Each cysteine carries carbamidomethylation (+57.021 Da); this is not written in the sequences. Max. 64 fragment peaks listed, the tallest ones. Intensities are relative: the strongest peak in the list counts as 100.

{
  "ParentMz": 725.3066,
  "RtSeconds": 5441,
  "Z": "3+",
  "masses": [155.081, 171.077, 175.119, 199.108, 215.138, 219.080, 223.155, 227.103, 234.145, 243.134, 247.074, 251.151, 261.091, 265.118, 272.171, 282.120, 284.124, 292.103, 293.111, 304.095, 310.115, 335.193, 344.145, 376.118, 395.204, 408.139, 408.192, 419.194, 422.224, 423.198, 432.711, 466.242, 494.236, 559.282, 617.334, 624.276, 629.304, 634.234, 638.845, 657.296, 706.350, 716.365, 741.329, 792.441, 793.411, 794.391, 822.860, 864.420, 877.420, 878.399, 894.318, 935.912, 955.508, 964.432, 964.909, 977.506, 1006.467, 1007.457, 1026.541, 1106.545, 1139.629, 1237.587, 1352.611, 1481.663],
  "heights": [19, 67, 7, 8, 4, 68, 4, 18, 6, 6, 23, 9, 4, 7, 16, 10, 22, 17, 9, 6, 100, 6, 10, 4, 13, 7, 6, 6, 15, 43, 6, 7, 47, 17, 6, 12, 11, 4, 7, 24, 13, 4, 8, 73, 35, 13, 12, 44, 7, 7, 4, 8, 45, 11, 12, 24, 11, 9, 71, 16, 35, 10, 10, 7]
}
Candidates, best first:
1. DMGPEYEDMELASFHSTSK	99%
Mods: none; Elemental formula: C92H136N22O35S2; Precursor mass error: -0.0 ppm; Matched intensity: 30%; Backbone bonds with an ion: 14 of 18; Organism: Nematostella vectensis; Residues whose order the peaks leave open: D1-M2, P4-E5, A12-S13, S18-K19
Assignments:
ion	m/z
a2	219.080
y2	234.145
b2	247.074
internal GPE	284.124
b3	304.095
y3	335.193
internal EDM	376.118
internal YED	408.139
y4	422.224
y8 2+	432.711
y5	559.282
y16 3+	624.276
internal PEYED	634.234
y6	706.350
y13 2+	741.329
y14 2+	822.860
y8	864.420
y16 2+	935.912
y9	977.506
y10	1106.545
y11	1237.587
y12	1352.611
y13	1481.663

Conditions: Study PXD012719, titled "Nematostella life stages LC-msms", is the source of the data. Sample organism: Nematostella vectensis. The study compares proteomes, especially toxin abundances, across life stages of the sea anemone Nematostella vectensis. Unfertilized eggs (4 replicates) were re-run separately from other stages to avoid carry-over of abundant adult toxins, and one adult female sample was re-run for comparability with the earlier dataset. Digest: trypsin. Note that the data were acquired on Q Exactive with HCD fragmentation.